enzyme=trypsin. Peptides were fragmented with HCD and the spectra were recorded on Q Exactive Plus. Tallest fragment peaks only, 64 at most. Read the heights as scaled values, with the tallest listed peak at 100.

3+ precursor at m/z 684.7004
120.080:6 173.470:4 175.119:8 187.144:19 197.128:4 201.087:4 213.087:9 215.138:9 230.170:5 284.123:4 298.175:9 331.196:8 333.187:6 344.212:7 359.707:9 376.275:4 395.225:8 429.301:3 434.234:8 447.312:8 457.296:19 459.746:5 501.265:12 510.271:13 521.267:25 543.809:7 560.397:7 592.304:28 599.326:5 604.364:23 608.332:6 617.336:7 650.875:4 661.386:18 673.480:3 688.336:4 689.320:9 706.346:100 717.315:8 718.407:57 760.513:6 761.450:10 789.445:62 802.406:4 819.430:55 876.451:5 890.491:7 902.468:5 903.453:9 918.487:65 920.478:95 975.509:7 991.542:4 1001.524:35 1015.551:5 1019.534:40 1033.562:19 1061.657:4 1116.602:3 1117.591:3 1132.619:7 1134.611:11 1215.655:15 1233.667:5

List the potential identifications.
[+229.1629]-NIFGGAETLTINASTGTR
Estimated probability: 99%

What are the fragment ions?
y1 at 175.119 | y3 at 333.187 | y4 at 434.234 | y5 at 521.267 | y6 at 592.304 | y7 at 706.346 | y8 at 819.430 | y9 at 920.478 | y10 at 1033.562 | y11 at 1134.611 | b1 at 344.212 | b2 at 457.296 | b3 at 604.364 | b4 at 661.386 | b5 at 718.407 | b6 at 789.445 | b7 at 918.487 | b8 at 1019.534 | b9 at 1132.619 | b10 at 1233.667 | y7-H2O at 688.336 | y7-NH3 at 689.320 | y8-NH3 at 802.406 | y9-H2O at 902.468 | y9-NH3 at 903.453 | y10-H2O at 1015.551 | y11-H2O at 1116.602 | y11-NH3 at 1117.591 | b8-H2O at 1001.524 | b10-H2O at 1215.655 | a2 at 429.301 | a6 at 761.450 | a7 at 890.491 | a8 at 991.542 | internal TL-CO at 187.144 | internal TL-H2O at 197.128 | internal AE at 201.087 | internal TL at 215.138 | immonium F at 120.080 | whole tag at 230.170

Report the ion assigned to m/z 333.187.
Ion y3 is the peak at m/z 333.187: the last 3 residues (GTR), charge 1+.